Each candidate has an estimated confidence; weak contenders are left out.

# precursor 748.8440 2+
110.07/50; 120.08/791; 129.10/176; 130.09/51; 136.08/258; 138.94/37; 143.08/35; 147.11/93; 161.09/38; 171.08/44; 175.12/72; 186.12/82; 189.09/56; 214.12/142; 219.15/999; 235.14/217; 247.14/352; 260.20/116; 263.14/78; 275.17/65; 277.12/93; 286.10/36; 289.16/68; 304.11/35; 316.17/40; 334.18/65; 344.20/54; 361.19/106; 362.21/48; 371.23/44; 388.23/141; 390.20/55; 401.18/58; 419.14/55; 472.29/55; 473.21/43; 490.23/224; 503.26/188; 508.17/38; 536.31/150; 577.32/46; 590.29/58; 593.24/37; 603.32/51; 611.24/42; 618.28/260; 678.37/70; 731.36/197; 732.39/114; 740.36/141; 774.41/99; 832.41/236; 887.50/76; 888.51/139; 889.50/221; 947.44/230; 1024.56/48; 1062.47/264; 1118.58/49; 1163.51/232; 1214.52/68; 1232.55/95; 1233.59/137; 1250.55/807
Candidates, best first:
1) FVSTDDTIDDVNR (confidence 99%)
Calculated mass: 1495.6791 Da
Cleavages seen: 11 of 12
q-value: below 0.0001
Ions assigned: y1 = 175.12, y2 = 289.16, y3 = 388.23, y4 = 503.26, y5 = 618.28, y6 = 731.36, y7 = 832.41, y8 = 947.44, y9 = 1062.47, y10 = 1163.51, y11 = 1250.55, b2 = 247.14, b3 = 334.18, y11-H2O = 1232.55, b3-H2O = 316.17, a2 = 219.15, internal-ST-CO = 161.09, internal-ST-H2O = 171.08, internal-VN-CO = 186.12, internal-ST = 189.09, internal-VN = 214.12, internal-STD-H2O = 286.10, internal-STD = 304.11, internal-STDD = 419.14, imm F = 120.08

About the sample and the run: The analysed material came from Maribacter sp. MAR_2009_72. Sample conditions: strain: MAR_2009_72 (DSM 29384); material: cells; medium: HaHa_100V with 0.3 g/L casamino acids; treatment: galactose; dose: 2 g/L; time: harvest at OD600 0.25. The proteins were cleaved with trypsin. These are HCD spectra acquired on Q Exactive HF.